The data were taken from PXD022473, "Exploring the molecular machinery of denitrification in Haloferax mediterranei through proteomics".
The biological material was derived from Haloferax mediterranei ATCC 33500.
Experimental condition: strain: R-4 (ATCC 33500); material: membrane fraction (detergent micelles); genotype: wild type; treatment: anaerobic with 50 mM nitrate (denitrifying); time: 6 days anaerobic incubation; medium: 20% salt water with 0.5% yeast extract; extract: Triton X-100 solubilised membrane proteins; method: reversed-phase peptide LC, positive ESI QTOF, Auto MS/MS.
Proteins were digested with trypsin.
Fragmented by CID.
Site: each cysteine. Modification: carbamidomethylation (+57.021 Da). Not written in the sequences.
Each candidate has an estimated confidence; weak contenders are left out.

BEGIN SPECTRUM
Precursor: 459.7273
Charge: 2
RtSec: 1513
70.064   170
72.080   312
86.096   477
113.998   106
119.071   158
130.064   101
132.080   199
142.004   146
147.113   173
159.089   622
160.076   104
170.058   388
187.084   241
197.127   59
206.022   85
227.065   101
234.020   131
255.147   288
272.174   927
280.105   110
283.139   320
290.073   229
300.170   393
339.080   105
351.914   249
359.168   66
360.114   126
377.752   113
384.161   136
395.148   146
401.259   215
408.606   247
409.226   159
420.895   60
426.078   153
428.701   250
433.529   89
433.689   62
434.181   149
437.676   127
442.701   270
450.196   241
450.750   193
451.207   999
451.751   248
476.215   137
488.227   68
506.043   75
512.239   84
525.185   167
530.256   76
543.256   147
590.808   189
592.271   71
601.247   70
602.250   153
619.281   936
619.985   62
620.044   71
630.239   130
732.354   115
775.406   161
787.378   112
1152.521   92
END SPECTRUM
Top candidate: WLNENSR (90%)
PTMs: none; Calculated monoisotopic mass: 917.4355 Da; Error: +4.9 ppm; Protein's organism: Haloferax mediterranei; Observed mass: 917.440 Da; Residues whose order the peaks leave open: N3-E4, N5-R7
Annotation: y5 619.281, y6 732.354, b2 300.170, b4 543.256, y3-NH3 359.168, y5-NH3 602.250, a2 272.174, p-NH3++ 451.207, imm. L/I 86.096, imm. W 159.089